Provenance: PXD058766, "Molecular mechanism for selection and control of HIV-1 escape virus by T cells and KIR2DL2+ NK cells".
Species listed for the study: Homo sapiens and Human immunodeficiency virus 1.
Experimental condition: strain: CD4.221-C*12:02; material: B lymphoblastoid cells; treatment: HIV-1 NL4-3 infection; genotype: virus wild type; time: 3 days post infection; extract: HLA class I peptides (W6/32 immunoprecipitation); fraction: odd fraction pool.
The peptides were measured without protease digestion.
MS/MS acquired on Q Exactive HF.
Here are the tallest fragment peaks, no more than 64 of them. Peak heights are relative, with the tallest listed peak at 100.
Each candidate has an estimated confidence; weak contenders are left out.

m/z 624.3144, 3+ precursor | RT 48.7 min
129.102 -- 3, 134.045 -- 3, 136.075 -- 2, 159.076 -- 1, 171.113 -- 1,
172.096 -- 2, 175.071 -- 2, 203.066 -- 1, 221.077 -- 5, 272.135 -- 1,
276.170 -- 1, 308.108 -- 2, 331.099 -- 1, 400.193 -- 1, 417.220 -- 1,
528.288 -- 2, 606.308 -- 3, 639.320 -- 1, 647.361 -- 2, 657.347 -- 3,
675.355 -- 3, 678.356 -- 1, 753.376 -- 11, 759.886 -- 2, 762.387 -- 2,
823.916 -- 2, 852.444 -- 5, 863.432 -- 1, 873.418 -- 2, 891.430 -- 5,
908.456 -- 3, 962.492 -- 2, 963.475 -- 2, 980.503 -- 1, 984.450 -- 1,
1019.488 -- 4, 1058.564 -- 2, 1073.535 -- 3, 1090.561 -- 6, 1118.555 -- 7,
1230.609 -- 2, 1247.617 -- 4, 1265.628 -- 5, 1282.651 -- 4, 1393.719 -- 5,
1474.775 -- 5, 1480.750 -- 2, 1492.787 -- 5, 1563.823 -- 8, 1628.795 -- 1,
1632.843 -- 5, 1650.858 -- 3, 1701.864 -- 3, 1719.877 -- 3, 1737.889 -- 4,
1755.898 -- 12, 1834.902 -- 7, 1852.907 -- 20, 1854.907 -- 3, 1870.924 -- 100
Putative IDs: {"DRQKFSEQVFKVASSD": 0.99}
Modified residues: none; Molecular formula: C81H127N23O28; Theoretical neutral mass: 1869.9221 Da; Error: -0.4 ppm; Matched intensity: 78%; Backbone bonds with an ion: 15 of 15; From protein: Flotillin-1 (FLOT1, O75955); Residues: 123-138; Taxon: Homo sapiens; Precursor neutral mass: 1869.921 Da; Order taken from the database: none
Matched peaks:
1870.92: prec
1755.90: y15
753.38: y7
1563.82: b13
1118.56: b9
1090.56: a9
1265.63: b10
852.44: y8
1492.79: b12
1632.84: b14-H2O
891.43: b7
221.08: y2
1474.78: b12-H2O
1393.72: b11
1019.49: b8
1737.89: b15
1247.62: b10-H2O
1719.88: b15-H2O
134.05: y1
657.35: b5-H2O
1650.86: b14
675.36: b5
606.31: y6
528.29: b4
175.07: int SS
647.36: a5
962.49: y9-H2O
762.39: b6
873.42: b7-H2O
308.11: y3
963.48: y9-NH3
980.50: y9
863.43: a7
203.07: y2-H2O
276.17: int KF
400.19: b3
159.08: int AS
272.14: b2
171.11: int VA